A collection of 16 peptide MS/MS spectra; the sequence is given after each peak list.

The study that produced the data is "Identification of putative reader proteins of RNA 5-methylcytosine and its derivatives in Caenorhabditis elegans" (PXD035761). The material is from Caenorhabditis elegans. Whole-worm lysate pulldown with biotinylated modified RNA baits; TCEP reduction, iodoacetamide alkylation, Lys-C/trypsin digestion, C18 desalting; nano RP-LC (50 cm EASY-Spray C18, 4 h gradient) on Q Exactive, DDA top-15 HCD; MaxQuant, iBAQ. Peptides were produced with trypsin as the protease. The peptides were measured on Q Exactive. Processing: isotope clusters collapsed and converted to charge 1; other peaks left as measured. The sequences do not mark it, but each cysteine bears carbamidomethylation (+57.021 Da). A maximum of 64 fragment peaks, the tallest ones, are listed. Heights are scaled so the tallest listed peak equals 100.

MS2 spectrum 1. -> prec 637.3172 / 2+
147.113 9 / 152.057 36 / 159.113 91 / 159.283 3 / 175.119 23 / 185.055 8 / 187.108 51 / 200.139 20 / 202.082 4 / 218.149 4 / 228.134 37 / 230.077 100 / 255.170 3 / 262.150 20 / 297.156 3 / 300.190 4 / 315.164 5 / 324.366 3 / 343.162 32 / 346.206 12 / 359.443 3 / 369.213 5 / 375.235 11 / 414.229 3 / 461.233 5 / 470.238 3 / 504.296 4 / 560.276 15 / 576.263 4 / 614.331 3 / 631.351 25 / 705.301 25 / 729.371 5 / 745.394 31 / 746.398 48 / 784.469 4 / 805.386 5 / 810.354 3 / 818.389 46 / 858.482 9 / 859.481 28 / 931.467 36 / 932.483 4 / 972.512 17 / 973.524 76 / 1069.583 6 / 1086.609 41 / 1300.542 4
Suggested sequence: DNILLEDDGAAK, near certain
PTMs: none
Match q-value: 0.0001
Organism: Caenorhabditis elegans
Residues the ladder does not order: D1-N2, G9-A10
Fragment matches:
147.11 y1
200.14 y2-H2O
202.08 a2
218.15 y2
230.08 b2
315.16 a3
343.16 b3
346.21 y4
461.23 y5
576.26 y6
705.30 y7
818.39 y8
931.47 y9

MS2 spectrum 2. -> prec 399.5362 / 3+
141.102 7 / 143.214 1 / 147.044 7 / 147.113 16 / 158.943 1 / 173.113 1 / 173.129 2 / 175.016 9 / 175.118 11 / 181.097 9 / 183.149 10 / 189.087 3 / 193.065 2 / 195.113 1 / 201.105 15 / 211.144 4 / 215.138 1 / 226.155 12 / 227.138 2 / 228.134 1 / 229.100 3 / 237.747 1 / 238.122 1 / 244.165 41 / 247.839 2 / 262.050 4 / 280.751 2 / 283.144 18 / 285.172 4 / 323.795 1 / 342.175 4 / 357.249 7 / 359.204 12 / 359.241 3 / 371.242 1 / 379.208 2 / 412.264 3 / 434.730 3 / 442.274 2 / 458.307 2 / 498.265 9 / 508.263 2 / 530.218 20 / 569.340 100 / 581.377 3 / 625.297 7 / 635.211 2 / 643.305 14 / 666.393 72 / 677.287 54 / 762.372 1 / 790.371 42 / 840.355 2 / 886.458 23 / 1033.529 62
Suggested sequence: YFEREDLPK, near certain
PTMs: none
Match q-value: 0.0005
Organism: Caenorhabditis elegans
Residues the ladder does not order: R4-D6
Fragment matches:
147.11 y1
226.16 y2-H2O
227.14 y2-NH3
244.17 y2
283.14 a2
357.25 y3
379.21 y6++
434.73 y7-H2O++
508.26 y8-H2O++
530.22 int(ERED)
840.36 b6
886.46 y7
1033.53 y8

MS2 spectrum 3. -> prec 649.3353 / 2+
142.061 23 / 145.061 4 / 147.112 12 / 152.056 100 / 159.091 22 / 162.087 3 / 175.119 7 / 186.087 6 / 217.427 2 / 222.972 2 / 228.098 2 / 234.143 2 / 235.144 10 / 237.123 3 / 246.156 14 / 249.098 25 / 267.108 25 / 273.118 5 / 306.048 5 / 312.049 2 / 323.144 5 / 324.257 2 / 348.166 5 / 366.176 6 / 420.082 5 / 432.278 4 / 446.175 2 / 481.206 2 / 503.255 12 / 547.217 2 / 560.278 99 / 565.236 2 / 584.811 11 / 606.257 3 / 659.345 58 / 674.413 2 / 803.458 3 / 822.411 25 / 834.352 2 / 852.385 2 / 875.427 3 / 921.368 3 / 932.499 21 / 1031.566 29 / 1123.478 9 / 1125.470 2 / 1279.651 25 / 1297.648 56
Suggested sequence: EHVEEIETALK, near certain
PTMs: none
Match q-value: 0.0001
Organism: Caenorhabditis elegans
Residues the ladder does not order: I6-E7, T8-L10
Fragment matches:
147.11 y1
249.10 b2-H2O
267.11 b2
348.17 b3-H2O
366.18 b3
432.28 y4
584.81 y10++
606.26 b5-H2O
674.41 y6
803.46 y7
932.50 y8
1031.57 y9

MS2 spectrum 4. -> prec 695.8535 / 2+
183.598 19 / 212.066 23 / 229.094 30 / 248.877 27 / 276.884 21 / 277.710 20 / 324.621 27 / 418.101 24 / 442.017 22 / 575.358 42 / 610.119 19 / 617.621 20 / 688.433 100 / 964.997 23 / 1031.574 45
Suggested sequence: NNMDDIISSILR, very likely
PTMs: none
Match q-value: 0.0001
Organism: Caenorhabditis elegans
Residues the ladder does not order: D4-I6, S8-R12
Fragment matches:
212.07 b2-NH3
229.09 b2
575.36 y5
688.43 y6
1031.57 y9

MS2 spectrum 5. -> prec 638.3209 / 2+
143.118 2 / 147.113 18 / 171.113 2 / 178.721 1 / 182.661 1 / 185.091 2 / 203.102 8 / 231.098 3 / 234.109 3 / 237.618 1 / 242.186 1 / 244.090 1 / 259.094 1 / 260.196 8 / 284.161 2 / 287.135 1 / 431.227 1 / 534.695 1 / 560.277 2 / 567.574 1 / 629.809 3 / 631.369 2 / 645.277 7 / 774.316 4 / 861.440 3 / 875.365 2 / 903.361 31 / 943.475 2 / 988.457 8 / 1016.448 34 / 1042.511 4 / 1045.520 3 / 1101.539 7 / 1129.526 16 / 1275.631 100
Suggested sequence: RVNCDEELLK, near certain
PTMs: only the fixed ones
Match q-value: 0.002
Organism: Caenorhabditis elegans
Residues the ladder does not order: V2-D5
Fragment matches:
147.11 y1
231.10 int(EE-CO)
242.19 y2-H2O
259.09 int(EE)
260.20 y2
560.28 y9++
629.81 precursor-NH3++
631.37 y5
645.28 b5
774.32 b6
875.37 a7
903.36 b7
988.46 a8
1016.45 b8
1101.54 y9-H2O
1129.53 b9
1275.63 precursor

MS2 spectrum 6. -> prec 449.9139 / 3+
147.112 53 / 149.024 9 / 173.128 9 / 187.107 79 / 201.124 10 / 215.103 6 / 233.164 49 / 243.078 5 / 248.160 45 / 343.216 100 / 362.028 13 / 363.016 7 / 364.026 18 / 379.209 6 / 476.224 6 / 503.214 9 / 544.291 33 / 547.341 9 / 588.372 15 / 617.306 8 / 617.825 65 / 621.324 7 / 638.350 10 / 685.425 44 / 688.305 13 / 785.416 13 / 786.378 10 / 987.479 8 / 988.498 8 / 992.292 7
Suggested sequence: IFGRDPDVSITK, near certain
PTMs: none
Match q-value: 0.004
Organism: Caenorhabditis elegans
Residues the ladder does not order: G3-D7, V8-S9
Fragment matches:
147.11 y1
233.16 a2
248.16 y2
476.22 int(FGRD)
544.29 y10++
547.34 y5
617.83 y11++
987.48 b9

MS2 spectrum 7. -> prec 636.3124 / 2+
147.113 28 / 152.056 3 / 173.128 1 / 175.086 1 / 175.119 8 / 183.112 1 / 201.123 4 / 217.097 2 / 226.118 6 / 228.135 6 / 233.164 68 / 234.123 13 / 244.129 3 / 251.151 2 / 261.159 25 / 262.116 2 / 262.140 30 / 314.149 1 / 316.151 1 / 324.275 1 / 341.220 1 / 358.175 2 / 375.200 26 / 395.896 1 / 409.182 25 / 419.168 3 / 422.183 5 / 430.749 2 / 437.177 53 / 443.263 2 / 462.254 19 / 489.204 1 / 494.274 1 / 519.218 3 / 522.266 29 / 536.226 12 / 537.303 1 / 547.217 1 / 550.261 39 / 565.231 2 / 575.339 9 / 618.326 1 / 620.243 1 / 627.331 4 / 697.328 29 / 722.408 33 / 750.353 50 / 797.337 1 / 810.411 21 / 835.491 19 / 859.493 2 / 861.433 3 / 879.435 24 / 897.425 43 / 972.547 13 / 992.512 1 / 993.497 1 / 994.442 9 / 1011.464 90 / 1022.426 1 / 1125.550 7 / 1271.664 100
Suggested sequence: FINFLTNSCR, near certain
PTMs: only the fixed ones
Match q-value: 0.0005
Organism: Caenorhabditis elegans
Residues the ladder does not order: F1-I2, L5-T6, S8-C9
Fragment matches:
175.12 y1
228.14 int(IN)
233.16 a2
234.12 int(NF-CO)
261.16 b2
262.12 int(NF)
358.18 b3-NH3
375.20 b3
422.18 y3
494.27 a4
522.27 b4
536.23 y4
618.33 b5-NH3
620.24 y5-NH3
750.35 y6
897.43 y7
994.44 y8-NH3
1011.46 y8

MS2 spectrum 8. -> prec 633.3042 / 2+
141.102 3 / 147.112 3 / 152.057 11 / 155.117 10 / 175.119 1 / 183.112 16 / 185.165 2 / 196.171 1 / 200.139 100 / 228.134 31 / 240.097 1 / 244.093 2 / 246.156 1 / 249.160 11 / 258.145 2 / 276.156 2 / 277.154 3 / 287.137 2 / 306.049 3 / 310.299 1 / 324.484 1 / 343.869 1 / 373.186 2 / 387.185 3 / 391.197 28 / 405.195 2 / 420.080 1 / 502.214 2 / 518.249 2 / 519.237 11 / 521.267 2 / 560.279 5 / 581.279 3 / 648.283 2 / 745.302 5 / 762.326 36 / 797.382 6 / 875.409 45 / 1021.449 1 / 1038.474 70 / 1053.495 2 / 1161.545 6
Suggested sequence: NLYINENEEK, near certain
PTMs: none
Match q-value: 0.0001
Organism: Caenorhabditis elegans
Residues the ladder does not order: N1-L2
Fragment matches:
147.11 y1
200.14 a2
228.13 b2
244.09 int(NE)
249.16 int(LY-CO)
258.15 y2-H2O
276.16 y2
277.15 int(LY)
373.19 b3-H2O
387.19 y3-H2O
391.20 b3
405.20 y3
502.21 y4-NH3
519.24 y4
648.28 y5
745.30 y6-NH3
762.33 y6
875.41 y7
1021.45 y8-NH3
1038.47 y8

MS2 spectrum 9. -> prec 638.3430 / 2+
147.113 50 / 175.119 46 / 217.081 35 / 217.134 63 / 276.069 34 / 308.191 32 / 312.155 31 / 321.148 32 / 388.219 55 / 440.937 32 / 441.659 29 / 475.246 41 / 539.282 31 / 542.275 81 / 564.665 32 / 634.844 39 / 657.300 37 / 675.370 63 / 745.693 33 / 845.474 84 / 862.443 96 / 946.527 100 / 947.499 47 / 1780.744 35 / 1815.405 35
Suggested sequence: DTITGISLSPSGK, near certain
PTMs: none
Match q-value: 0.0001
Organism: Caenorhabditis elegans
Residues the ladder does not order: D1-T2, G5-I6, S7-L8, P10-G12
Fragment matches:
147.11 y1
217.08 b2
312.16 b3-H2O
388.22 y4
475.25 y5
675.37 y7
845.47 y9
946.53 y10

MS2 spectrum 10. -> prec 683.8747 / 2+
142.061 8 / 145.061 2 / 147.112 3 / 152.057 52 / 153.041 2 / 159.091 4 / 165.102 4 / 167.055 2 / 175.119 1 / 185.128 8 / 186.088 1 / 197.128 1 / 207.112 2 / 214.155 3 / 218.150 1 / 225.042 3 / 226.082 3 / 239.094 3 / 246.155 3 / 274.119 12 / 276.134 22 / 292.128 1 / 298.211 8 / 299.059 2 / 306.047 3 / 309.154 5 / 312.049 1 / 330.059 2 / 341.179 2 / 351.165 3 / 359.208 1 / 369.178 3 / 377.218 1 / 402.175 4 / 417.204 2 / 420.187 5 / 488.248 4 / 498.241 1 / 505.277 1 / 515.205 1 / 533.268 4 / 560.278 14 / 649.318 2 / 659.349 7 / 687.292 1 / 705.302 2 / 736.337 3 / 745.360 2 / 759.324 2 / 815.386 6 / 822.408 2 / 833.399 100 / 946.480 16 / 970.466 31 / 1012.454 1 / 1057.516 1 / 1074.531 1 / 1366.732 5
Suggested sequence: ALLVPQGQEAAGGR, very likely
PTMs: none
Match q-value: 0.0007
Organism: Caenorhabditis elegans
Residues the ladder does not order: A1-L2, P5-Q6, G7-Q8, E9-G13
Fragment matches:
175.12 y1
185.13 b2
298.21 b3
560.28 y6
745.36 y8
970.47 y10

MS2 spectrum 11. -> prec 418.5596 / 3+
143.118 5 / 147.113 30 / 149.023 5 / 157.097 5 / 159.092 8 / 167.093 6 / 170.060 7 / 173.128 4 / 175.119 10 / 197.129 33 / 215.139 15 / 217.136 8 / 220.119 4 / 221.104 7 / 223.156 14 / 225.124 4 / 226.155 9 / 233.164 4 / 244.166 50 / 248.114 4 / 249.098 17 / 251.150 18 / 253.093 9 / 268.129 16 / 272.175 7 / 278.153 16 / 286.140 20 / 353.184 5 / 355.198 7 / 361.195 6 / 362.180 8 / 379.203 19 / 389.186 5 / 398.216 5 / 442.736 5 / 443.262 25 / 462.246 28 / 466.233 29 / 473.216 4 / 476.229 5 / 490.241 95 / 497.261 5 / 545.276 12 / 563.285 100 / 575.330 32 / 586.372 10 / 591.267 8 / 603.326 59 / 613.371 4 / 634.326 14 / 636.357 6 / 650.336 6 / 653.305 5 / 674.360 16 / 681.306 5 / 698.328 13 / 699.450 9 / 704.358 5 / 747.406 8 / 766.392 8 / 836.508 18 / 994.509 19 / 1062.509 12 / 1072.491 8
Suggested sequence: FIHDQGLAQPK, near certain
PTMs: none
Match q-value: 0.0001
Organism: Caenorhabditis elegans
Residues the ladder does not order: F1-I2, D4-Q5, A8-Q9
Fragment matches:
147.11 y1
226.16 y2-H2O
233.16 a2
244.17 y2
355.20 y3-NH3
398.22 b3
443.26 y4
497.26 y9++
545.28 b10-H2O++
613.37 y6
681.31 b6-NH3
698.33 b6

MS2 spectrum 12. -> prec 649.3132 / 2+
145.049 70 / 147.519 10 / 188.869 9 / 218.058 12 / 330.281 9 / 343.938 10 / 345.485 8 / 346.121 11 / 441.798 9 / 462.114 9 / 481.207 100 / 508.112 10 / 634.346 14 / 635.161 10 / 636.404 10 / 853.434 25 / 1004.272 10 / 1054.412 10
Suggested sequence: GCQVIATTEYR, very likely
PTMs: only the fixed ones
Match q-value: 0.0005
Organism: Caenorhabditis elegans
Residues the ladder does not order: G1-C2, I5-R11
Fragment matches:
218.06 b2
346.12 b3
853.43 y7

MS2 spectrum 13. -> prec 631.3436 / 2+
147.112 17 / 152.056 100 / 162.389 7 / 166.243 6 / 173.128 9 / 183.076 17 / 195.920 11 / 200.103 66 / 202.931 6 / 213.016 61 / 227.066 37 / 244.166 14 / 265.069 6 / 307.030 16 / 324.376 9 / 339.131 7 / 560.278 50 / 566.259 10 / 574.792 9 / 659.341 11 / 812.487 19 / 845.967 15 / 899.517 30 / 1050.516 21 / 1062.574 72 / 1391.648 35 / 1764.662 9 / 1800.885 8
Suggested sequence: AQYSGGLVLEPK, very likely
PTMs: none
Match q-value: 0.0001
Organism: Caenorhabditis elegans
Residues the ladder does not order: A1-Q2, G5-E10
Fragment matches:
147.11 y1
183.08 b2-NH3
200.10 b2
244.17 y2
812.49 y8
899.52 y9
1062.57 y10

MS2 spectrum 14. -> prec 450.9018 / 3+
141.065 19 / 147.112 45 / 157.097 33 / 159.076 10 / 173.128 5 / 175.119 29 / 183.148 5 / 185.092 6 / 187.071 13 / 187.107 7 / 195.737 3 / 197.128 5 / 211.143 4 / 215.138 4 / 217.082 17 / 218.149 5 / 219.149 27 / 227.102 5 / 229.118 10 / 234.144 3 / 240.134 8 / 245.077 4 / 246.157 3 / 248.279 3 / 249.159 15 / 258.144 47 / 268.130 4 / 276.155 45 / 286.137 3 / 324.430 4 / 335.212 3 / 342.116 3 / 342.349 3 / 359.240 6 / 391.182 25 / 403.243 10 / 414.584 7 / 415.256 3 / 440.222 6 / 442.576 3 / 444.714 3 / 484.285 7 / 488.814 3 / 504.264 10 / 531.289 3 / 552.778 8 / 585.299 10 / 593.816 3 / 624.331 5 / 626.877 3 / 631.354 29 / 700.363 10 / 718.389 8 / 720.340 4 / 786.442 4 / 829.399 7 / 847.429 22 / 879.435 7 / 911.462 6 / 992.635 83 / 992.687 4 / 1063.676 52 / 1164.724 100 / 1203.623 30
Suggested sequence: FVRIDSEIDEK, near certain
PTMs: none
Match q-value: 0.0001
Organism: Caenorhabditis elegans
Residues the ladder does not order: I4-D5
Fragment matches:
147.11 y1
219.15 a2
258.14 y2-H2O
276.16 y2
391.18 y3
403.24 b3
484.29 int(VRID)
504.26 y4
552.78 y9++
631.35 b5
718.39 b6
720.34 y6
847.43 b7
1203.62 y10

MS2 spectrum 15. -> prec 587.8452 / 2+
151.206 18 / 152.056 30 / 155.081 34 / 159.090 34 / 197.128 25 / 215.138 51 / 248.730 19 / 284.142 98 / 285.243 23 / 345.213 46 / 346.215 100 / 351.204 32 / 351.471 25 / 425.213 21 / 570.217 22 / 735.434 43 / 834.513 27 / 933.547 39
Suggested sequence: GPSVVSAILFGK, very likely
PTMs: none
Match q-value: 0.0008
Organism: Caenorhabditis elegans
Residues the ladder does not order: G1-P2, S3-V4, S6-L9, F10-K12
Fragment matches:
155.08 b2
351.20 y3
735.43 y7
834.51 y8

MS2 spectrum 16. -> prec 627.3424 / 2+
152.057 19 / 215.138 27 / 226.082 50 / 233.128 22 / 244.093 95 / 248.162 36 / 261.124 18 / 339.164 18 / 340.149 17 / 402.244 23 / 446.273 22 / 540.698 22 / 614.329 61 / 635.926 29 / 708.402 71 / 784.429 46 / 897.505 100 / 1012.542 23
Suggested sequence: QDIPYIYLTK, very likely
PTMs: none
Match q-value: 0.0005
Organism: Caenorhabditis elegans
Residues the ladder does not order: Q1-D2, P4-L8, T9-K10
Fragment matches:
215.14 int(LT)
226.08 b2-H2O
233.13 int(PY-CO)
244.09 b2
248.16 y2
261.12 int(PY)
339.16 b3-H2O
340.15 b3-NH3
897.51 y7